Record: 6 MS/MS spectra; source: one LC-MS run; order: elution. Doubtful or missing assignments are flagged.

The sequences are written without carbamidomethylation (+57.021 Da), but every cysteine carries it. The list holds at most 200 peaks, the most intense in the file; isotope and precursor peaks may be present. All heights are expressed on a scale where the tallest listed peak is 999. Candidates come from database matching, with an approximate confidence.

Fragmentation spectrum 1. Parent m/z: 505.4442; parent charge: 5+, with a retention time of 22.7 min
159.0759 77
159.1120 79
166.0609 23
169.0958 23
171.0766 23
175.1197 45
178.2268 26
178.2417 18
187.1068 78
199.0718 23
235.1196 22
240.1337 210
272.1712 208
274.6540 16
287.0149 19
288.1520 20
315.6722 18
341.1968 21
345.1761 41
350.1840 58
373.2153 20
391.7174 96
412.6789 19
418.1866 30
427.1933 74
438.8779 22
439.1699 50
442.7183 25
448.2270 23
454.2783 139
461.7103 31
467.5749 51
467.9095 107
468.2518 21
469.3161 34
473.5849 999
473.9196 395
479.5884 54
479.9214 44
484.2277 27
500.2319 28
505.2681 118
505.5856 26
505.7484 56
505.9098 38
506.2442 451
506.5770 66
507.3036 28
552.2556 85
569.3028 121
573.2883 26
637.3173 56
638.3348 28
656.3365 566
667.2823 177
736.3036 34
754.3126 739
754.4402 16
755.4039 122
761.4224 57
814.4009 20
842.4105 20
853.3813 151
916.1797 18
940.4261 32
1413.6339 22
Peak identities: a2 (159.1120); b2-H2O (169.0958); y1 (175.1197); b2 (187.1068); y4-NH3(2+) (235.1196); b5(2+) (272.1712); b3 (288.1520); y4-H2O (468.2518); y5-H3PO4 (569.3028); y6-H3PO4 (656.3365); y5 (667.2823); y6-H2O (736.3036); y6 (754.3126); y14-H2O(2+) (853.3813)
Match: SVTVREKVIS[+79.9663]FIENSST[+79.9663]PVDR [fair, 70%] / S[+79.9663]VTVREKVISFIENSST[+79.9663]PVDR [speculative, 5%] / SVTVREKVISFIENS[+79.9663]ST[+79.9663]PVDR [speculative, 5%]
The doubt is over which residue is modified.

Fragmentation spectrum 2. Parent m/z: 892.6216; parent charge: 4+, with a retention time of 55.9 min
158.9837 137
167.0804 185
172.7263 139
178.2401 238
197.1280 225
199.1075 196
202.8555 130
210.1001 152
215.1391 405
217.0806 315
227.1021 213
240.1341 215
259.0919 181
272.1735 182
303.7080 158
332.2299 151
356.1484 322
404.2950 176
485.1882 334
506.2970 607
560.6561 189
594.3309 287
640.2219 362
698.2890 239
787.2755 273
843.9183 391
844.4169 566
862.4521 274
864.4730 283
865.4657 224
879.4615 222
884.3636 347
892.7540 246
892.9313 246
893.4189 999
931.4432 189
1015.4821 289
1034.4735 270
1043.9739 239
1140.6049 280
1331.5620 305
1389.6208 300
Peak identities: nothing assigned
Match: no confident match

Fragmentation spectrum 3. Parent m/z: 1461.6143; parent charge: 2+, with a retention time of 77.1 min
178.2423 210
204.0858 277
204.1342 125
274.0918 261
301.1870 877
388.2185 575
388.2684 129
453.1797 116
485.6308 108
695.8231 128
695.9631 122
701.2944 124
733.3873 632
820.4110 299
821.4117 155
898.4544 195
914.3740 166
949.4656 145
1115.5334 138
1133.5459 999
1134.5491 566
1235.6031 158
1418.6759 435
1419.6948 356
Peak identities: y2 (204.1342); y3 (301.1870); y4 (388.2185); b4-H2O (453.1797); b6-H2O (701.2944); y7 (733.3873); y8 (820.4110); y8 iso1 (821.4117); y9 (949.4656); y11-H2O (1115.5334); y11 (1133.5459); y11 iso1 (1134.5491); y14 (1418.6759)
Match: GYSYFTGSS[+79.9663]PPLS[+79.9663]PSTPSESPTFSPGK [tentative, 40%] / GYSYFTGS[+79.9663]SPPLS[+79.9663]PSTPSESPTFSPGK [speculative, 10%] / GYS[+79.9663]YFTGSSPPLS[+79.9663]PSTPSESPTFSPGK [speculative, 10%] / GYSYFTGS[+79.9663]S[+79.9663]PPLSPSTPSESPTFSPGK [speculative, 10%]
The doubt is over which residue is modified.

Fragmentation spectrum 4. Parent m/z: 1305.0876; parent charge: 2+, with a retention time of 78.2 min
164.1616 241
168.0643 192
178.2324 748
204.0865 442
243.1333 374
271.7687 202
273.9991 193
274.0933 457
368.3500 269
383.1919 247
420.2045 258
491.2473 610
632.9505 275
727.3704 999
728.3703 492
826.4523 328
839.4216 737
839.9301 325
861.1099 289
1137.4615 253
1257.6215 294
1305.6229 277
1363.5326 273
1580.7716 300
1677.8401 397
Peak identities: b2 (243.1333); b4-H2O (383.1919); y4 (420.2045); y5 (491.2473); y7 (727.3704); y7 iso1 (728.3703); y8 (826.4523)
Match: LEASYSDS[+79.9663]PPGEEDLLVHVAEGSK [speculative, 25%] / LEAS[+79.9663]YSDSPPGEEDLLVHVAEGSK [speculative, 15%] / LEASYS[+79.9663]DSPPGEEDLLVHVAEGSK [speculative, 10%] / LEASY[+79.9663]SDSPPGEEDLLVHVAEGSK [speculative, 5%]
The doubt is over which residue is modified.

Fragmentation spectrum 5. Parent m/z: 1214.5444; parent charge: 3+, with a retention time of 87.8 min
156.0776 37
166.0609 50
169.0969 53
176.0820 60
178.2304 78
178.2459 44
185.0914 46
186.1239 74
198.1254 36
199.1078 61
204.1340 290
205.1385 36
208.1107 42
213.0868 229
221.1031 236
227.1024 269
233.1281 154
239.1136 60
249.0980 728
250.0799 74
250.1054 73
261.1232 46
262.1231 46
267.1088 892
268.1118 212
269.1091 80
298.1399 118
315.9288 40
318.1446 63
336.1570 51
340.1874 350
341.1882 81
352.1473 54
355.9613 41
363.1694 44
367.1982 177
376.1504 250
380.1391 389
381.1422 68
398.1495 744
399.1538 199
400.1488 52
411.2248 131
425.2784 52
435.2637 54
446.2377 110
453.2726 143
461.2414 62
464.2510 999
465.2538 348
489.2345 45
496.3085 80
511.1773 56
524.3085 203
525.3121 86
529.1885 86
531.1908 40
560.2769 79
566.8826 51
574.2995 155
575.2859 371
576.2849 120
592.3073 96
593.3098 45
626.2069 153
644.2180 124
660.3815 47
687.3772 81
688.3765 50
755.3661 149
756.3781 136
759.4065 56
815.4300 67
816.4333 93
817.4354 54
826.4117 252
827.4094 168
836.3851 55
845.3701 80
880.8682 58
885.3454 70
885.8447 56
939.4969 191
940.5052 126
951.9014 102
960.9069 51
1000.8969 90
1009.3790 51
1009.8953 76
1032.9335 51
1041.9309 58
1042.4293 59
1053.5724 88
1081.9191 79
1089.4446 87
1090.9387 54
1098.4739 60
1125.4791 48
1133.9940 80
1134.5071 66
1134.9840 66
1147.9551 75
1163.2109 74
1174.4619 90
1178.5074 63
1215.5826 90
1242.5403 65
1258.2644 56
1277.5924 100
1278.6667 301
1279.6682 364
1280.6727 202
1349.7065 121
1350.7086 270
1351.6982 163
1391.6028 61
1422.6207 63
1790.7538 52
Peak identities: internal-AP (169.0969); internal-PD-CO (185.0914); y2-H2O (186.1239); internal-PE-CO (199.1078); y2 (204.1340); y2 iso1 (205.1385); internal-PD (213.0868); internal-PE (227.1024); internal-PY-CO (233.1281); a2 (239.1136); b2-H2O (249.0980); internal-PY (261.1232); b2 (267.1088); b2 iso1 (268.1118); internal-HM (269.1091); internal-APE (298.1399); internal-PYG (318.1446); internal-PEI (340.1874); internal-PEI iso1 (341.1882); y3 (367.1982); internal-PDY (376.1504); b3-H2O (380.1391); b3-H2O iso1 (381.1422); b3 (398.1495); b3 iso1 (399.1538); internal-HMM (400.1488); internal-IAPE (411.2248); y4-H2O (446.2377); internal-PEII (453.2726); y4 (464.2510); y4 iso1 (465.2538); internal-PDYI (489.2345); b4-H2O (511.1773); internal-PEIIA (524.3085); internal-PEIIA iso1 (525.3121); b4 (529.1885); y5-NH3 (575.2859); y5-NH3 iso1 (576.2849); y5 (592.3073); y5 iso1 (593.3098); b5-H2O (626.2069); b5 (644.2180); y6 (755.3661); y7 (826.4117); y7 iso1 (827.4094); y8 (939.4969); y8 iso1 (940.5052); b18-NH3(2+) (1081.9191); y11 (1278.6667); y11 iso1 (1279.6682); y11 iso2 (1280.6727); y12 (1349.7065)
Match: EHMMDGVTTRTFCGT[+79.9663]PDYIAPEIIAYQPYGK [tentative, 60%] / EHMMDGVT[+79.9663]TRTFCGTPDYIAPEIIAYQPYGK [speculative, 10%] / EHMMDGVTT[+79.9663]RTFCGTPDYIAPEIIAYQPYGK [speculative, 5%] / EHMMDGVTTRT[+79.9663]FCGTPDYIAPEIIAYQPYGK [speculative, 5%]
The doubt is over which residue is modified.

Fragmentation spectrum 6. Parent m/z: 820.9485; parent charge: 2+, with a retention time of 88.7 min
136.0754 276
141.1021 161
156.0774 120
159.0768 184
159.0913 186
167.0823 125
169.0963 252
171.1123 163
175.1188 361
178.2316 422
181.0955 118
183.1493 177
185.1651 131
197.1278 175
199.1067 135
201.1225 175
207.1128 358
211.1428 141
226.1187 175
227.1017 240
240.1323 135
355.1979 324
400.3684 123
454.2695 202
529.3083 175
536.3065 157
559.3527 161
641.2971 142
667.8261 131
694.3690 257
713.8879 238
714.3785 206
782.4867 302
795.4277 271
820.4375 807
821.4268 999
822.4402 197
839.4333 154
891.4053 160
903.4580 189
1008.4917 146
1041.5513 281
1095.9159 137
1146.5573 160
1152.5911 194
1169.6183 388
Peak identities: b2 (159.0768); b4-H2O (355.1979); b5-H2O (454.2695); y4 (536.3065); y6 (694.3690); y7 (795.4277); y9 (1041.5513); y10-NH3 (1152.5911); y10 (1169.6183)
Match: SALTVQFVTGTFIEK [good, 90%]
PTMs: none | Precursor mass error: +0.2 ppm | Bond coverage: 6 of 14 | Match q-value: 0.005

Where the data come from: Organism of origin: Mus musculus. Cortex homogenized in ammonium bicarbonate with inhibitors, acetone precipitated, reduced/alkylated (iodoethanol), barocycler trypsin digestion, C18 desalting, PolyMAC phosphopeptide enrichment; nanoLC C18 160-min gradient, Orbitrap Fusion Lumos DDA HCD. Proteins were cut into peptides with trypsin. Instrument: Orbitrap Fusion Lumos, HCD.